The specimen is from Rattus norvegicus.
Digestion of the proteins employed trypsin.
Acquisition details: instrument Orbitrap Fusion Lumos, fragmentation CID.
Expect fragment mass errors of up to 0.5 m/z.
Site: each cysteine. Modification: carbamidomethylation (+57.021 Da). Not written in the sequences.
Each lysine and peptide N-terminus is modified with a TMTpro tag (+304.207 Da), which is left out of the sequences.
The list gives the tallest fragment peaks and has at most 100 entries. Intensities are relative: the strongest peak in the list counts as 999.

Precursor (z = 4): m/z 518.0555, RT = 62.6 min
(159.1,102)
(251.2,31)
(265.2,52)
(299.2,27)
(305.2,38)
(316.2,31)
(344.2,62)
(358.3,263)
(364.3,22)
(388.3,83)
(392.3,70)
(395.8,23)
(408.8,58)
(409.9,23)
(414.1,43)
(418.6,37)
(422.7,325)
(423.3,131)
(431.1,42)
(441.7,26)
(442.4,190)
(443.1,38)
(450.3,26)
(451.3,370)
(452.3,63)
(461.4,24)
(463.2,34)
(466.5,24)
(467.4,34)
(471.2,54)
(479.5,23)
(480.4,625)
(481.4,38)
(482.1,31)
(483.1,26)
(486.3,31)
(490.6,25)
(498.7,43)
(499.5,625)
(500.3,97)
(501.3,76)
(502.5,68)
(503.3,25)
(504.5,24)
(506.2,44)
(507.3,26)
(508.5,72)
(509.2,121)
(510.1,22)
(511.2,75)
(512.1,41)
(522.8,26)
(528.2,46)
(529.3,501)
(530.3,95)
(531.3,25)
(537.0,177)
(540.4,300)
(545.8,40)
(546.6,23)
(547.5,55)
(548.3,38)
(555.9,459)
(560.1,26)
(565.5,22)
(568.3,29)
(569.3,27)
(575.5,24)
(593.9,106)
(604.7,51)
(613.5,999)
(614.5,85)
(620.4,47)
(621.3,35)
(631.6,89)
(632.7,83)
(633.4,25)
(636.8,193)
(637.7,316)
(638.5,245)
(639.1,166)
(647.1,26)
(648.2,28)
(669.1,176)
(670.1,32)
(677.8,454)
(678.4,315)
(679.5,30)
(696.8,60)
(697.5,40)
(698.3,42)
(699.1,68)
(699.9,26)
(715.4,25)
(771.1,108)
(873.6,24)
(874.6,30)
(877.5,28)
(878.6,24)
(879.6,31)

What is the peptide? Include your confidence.
* SHWEDLNKK	0.99

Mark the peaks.
mz,ion
159.1,immonium W
358.3,b3(2+)
392.3,b1
422.7,b4(2+)
442.4,y2(2+)
451.3,y1
452.3,y1+i
480.4,b5(2+)
499.5,y3(2+)
529.3,b2
530.3,b2+i
537.0,b6(2+)
540.4,b8(3+)
555.9,y4(2+)
593.9,b7(2+)
613.5,y5(2+)
669.1,y6-H2O(2+)
677.8,y6(2+)
715.4,b3
771.1,y7(2+)